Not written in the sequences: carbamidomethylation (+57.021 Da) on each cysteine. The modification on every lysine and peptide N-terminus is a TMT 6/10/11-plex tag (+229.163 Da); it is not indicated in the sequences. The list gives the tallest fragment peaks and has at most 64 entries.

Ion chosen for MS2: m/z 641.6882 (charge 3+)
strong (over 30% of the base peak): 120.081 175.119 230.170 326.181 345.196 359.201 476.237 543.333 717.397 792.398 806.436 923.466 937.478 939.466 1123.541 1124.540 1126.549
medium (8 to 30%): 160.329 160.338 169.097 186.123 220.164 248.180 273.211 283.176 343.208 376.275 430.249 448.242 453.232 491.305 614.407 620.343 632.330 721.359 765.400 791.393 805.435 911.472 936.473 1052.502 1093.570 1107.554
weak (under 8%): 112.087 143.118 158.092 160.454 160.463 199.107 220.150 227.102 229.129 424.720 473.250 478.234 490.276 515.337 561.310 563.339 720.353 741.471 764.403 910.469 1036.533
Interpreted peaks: 376.275 = y1 +K | 491.305 = y2 +D | 620.343 = y3 +E | 717.397 = y4 +P | 359.201 = y4^2 | 563.339 = b3 +FSV | 765.400 = b5 +SD | 923.466 = b7 +TG | 1093.570 = b9 +IG | 120.081 = Imm-F | 230.170 = intact tag
Peptide candidates:
1. FSVSDTGIGIPEDK, probability 99%
Modified residues: only the fixed ones; Elemental formula: C80[13C]8H141N17[15N]2O28; Monoisotopic mass: 1922.0403 Da; Matched intensity: 22%; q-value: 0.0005; Neutral mass: 1922.043 Da
Further peaks fit a co-eluting peptide: DMPFAFPAR (2+, m/z 640.84): 175.119 = y1 | 343.208 = y3 | 476.237 = b2 | 490.276 = y4 | 561.310 = y5 | 720.353 = b4 | 791.393 = b5 | 805.435 = y7 | 936.473 = y8

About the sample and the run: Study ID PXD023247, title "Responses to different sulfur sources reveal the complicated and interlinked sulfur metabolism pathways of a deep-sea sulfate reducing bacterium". Organism(s): Oceanidesulfovibrio marinus. The sample: run type: fraction series; strain: CS1; material: cells. The protein sample was treated with trypsin for digestion. Precursors were fragmented using HCD; instrument: Q Exactive Plus.